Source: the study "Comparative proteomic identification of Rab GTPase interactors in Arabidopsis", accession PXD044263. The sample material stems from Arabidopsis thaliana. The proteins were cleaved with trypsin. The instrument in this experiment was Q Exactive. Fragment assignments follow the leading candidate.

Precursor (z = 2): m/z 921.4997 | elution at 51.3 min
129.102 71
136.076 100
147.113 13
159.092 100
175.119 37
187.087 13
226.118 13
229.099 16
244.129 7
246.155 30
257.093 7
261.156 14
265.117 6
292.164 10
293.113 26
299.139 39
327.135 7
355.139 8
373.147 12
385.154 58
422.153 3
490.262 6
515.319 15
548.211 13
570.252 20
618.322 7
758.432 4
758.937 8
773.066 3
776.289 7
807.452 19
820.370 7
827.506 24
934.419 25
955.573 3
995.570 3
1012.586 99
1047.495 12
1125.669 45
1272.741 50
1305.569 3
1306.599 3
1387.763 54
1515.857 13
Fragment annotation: y1-H2O+ = 129.10 | imm. Y = 136.08 | y1+ = 147.11 | int. KD = 244.13 | int. FL = 261.16 | int. YK = 292.16 | a2+ = 299.14 | b2+ = 327.14 | y5+ = 515.32 | b4+ = 570.25 | y14++ = 758.43 | y8+ = 827.51 | y9+ = 955.57 | y10+ = 1012.59 | y11+ = 1125.67 | y12+ = 1272.74 | y13+ = 1387.76 | y14+ = 1515.86
Call: YYKDFLGQGVRPSALK (prob. 0.99)
PTMs: none; Elemental formula: C86H132N22O23; Calculated monoisotopic mass: 1840.9836 Da; Cleavages seen: 9 of 15; Taxon: Arabidopsis thaliana; Observed mass: 1840.985 Da; Order not shown by the fragments: G9-R11, P12-L15